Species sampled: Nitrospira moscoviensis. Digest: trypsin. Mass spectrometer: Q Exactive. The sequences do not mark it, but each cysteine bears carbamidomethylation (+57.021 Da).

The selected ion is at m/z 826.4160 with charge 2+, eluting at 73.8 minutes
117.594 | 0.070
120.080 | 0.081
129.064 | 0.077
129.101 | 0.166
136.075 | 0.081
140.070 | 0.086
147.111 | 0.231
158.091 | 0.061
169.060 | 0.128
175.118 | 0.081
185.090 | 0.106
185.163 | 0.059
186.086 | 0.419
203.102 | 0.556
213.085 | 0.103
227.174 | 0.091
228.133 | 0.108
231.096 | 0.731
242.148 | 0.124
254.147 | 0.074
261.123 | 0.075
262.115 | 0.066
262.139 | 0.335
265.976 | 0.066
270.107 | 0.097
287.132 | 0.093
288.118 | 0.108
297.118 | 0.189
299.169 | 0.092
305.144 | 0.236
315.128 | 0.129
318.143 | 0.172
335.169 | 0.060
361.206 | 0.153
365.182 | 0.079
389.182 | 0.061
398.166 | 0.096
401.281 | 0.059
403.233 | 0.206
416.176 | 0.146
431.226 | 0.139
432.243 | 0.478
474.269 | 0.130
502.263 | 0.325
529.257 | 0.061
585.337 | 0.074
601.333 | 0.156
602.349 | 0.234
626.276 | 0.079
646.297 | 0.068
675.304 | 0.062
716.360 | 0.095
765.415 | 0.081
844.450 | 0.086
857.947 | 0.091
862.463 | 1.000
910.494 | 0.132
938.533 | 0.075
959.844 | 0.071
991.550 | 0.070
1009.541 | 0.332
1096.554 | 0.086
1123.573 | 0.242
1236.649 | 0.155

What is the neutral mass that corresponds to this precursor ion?
Using (m/z − 1.00728) × 2, the mass is 1650.817 Da.

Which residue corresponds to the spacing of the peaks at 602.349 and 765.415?
The residue matching the gap of 163.066 is tyrosine (Y), residue mass 163.063.

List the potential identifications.
TEGQLNFPYGIAVDK (99%)

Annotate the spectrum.
* 147.111 = y1
* 262.139 = y2
* 361.206 = y3
* 432.243 = y4
* 602.349 = y6
* 765.415 = y7
* 862.463 = y8
* 1123.573 = y10
* 1236.649 = y11
* 231.096 = b2
* 288.118 = b3
* 416.176 = b4
* 529.257 = b5
* 129.101 = y1-18
* 844.450 = y8-18
* 213.085 = b2-18
* 270.107 = b3-18
* 398.166 = b4-18
* 626.276 = b6-17
* 203.102 = a2
* 158.091 = int GQ-28
* 186.086 = int GQ
* 228.133 = int LN
* 242.148 = int QL
* 261.123 = int PY
* 262.115 = int NF
* 297.118 = int EGQ-18
* 299.169 = int GQL
* 315.128 = int EGQ
* 318.143 = int PYG
* 431.226 = int PYGI
* 502.263 = int PYGIA
* 601.333 = int PYGIAV
* 120.080 = immonium F
* 136.075 = immonium Y